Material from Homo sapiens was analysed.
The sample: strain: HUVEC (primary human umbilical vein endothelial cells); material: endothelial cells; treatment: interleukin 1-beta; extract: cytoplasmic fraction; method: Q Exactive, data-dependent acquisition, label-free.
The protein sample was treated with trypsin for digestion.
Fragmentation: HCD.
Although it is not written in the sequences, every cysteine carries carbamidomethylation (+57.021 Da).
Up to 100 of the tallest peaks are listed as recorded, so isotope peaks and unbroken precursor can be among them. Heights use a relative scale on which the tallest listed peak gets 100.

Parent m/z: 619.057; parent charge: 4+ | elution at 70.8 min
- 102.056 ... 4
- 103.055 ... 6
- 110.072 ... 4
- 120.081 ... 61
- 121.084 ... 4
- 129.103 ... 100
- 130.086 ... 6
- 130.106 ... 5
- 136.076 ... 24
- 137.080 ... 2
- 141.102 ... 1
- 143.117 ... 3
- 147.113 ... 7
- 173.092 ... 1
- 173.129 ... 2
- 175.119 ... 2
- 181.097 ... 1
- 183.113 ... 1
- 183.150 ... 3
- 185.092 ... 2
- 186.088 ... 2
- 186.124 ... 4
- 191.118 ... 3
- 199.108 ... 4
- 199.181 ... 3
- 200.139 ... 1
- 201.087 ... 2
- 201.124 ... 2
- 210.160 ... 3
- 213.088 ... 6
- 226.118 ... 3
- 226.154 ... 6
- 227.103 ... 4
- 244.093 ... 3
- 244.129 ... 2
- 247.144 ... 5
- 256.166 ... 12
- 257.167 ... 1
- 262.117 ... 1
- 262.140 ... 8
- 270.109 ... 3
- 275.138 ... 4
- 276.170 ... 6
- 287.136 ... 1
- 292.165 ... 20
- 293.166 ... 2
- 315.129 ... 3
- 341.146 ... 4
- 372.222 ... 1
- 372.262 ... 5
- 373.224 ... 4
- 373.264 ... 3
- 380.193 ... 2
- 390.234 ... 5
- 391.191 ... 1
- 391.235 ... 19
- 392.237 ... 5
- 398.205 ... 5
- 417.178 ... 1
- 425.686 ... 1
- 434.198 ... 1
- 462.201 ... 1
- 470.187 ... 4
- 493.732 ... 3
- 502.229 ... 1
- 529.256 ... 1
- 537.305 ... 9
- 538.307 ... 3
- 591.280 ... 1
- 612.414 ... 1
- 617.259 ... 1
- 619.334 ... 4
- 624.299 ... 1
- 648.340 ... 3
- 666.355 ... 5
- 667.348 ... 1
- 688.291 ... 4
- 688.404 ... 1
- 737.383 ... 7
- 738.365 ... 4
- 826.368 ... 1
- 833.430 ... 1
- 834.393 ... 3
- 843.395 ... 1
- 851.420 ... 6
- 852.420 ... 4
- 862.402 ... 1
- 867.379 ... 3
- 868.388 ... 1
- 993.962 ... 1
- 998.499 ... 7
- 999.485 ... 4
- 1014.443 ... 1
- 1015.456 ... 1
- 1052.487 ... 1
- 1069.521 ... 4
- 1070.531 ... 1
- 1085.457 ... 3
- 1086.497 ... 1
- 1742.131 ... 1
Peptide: YKVPDGKPENEFAFNAEFKDK
Chance of being right: 0.99
Calculated mass: 2472.1961 Da | Intensity explained: 80% | Cleavages seen: 13 of 20 | From protein: Inorganic pyrophosphatase (PPA1, Q15181) | Residues: 193-213 | Organism: Homo sapiens
Interpreted peaks: 147.113: y1, 262.140: y2, 390.234: y3, 537.305: y4, 666.355: y5, 737.383: y6, 851.420: y7, 998.499: y8, 1069.521: y9, 843.395: y14²⁺, 624.299: y16³⁺, 292.165: b2, 391.235: b3, 738.365: b13²⁺, 129.103: y1-H2O, 130.086: y1-NH3, 244.129: y2-H2O, 372.222: y3-H2O, 648.340: y5-H2O, 833.430: y7-H2O, 834.393: y7-NH3, 1052.487: y9-NH3, 275.138: b2-NH3, 373.224: b3-H2O, 173.092: int. AE-CO, 185.092: int. PD-CO, 186.088: int. NA, 186.124: int. GK, 199.108: int. PE-CO, 201.087: int. AE, 213.088: int. PD, 226.154: int. KP, 227.103: int. PE, 244.093: int. EN, 262.117: int. FN, 270.109: int. PDG, 276.170: int. FK, 315.129: int. NAE, 341.146: int. PEN, 398.205: int. PDGK, 462.201: int. NEFA, 470.187: int. PENE, 617.259: int. PENEF, 688.291: int. PENEFA, 102.056: immonium E, 120.081: immonium F, 136.076: immonium Y, 121.084: immonium F M+1, 130.106: y1-H2O M+1, 137.080: immonium Y M+1, 293.166: b2 M+1, 392.237: b3 M+1, 538.307: y4 M+1, 852.420: y7 M+1, 1070.531: y9 M+1